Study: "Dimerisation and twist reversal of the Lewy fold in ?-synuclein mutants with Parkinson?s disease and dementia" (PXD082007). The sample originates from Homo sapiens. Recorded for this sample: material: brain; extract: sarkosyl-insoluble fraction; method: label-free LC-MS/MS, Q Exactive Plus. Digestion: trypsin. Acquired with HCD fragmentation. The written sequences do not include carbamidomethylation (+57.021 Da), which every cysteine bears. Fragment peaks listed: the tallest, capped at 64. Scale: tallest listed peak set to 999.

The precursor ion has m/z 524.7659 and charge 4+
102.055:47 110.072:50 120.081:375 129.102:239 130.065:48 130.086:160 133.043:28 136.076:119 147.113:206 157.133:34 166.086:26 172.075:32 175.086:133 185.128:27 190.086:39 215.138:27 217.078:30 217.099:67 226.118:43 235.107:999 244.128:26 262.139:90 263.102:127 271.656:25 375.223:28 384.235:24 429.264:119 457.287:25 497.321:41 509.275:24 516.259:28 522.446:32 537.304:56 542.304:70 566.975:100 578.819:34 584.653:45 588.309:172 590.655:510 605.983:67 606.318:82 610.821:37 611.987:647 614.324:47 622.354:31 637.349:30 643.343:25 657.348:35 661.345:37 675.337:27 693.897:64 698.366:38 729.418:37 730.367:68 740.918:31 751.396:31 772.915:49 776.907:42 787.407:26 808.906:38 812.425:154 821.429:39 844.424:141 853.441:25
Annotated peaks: 102.06: Imm-E; 120.08: Imm-F; 129.10: y1-H2O+; 130.09: y1-NH3+; 147.11: y1+; 235.11: a2+; 244.13: y2-H2O+; 262.14: y2+; 263.10: b2+; 375.22: y3+; 384.24: int(RLN); 429.26: y7++; 497.32: int(RLNL); 537.30: y9++; 578.82: y10-CH4SO++; 588.31: y15+++; 610.82: y10++; 611.99: y16+++; 643.34: y11-CH4SO++; 675.34: y11++
Candidate peptides:
* DFASRGIEM(+15.99)SEVRLNLDK (99%)
Chemical formula: C88H146N26O31S
Error: -1.1 ppm
Matched intensity: 57%
Bond coverage: 9 of 17
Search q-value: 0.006
Protein match: Dihydrolipoyl dehydrogenase, mitochondrial (DLD, P09622)
Location: 105-122
Protein's organism: Homo sapiens
Residues whose order the peaks leave open: D1-F2, S4-I7, S10-E11, V12-N15